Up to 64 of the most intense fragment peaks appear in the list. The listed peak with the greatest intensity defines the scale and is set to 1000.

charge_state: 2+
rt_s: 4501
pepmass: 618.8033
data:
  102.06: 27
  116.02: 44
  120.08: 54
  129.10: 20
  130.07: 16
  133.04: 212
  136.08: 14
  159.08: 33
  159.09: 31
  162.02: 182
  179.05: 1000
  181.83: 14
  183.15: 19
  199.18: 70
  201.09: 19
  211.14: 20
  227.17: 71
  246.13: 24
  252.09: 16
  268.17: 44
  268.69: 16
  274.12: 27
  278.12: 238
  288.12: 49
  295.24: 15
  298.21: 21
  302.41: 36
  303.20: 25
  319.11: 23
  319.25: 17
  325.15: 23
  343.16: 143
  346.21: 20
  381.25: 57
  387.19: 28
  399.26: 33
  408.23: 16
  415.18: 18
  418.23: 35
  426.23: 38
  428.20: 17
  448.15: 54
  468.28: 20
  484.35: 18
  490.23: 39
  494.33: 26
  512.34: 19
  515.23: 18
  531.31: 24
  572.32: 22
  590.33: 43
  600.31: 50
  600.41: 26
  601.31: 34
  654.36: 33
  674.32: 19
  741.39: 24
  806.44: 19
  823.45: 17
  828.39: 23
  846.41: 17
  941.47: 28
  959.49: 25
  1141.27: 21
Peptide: LLATLC(cam)SAEVC(cam) (99%)
Molecular formula: C51H89N13O18S2 | Precursor error: +2.5 ppm | Bond coverage: 6 of 10 | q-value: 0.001 | Measured neutral mass: 1235.592 Da | Termini: one end was not made by the enzyme
Peak annotations: [(102.06, "imm(E)"), (133.04, "imm(C(cam))"), (159.08, "internal-SA"), (179.05, "y1"), (199.18, "a2"), (201.09, "internal-AE"), (227.17, "b2"), (246.13, "internal-LC(cam)-CO"), (274.12, "internal-LC(cam)"), (278.12, "y2"), (288.12, "internal-SAE"), (298.21, "b3"), (319.11, "internal-C(cam)SA"), (381.25, "b4-H2O"), (387.19, "internal-SAEV"), (399.26, "b4"), (448.15, "internal-C(cam)SAE"), (484.35, "a5"), (494.33, "b5-H2O"), (512.34, "b5"), (654.36, "b6-H2O"), (741.39, "b7-H2O"), (941.47, "b9-H2O"), (959.49, "b9")]

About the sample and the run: The sample was prepared from Homo sapiens. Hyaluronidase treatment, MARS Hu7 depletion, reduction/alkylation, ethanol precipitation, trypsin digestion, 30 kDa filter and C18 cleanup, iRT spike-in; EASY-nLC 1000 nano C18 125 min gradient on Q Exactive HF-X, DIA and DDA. Conditions of this sample: material: synovial fluid; clinical group: knee osteoarthritis. enzyme=trypsin. Spectra were recorded on Q Exactive HF-X using HCD fragmentation.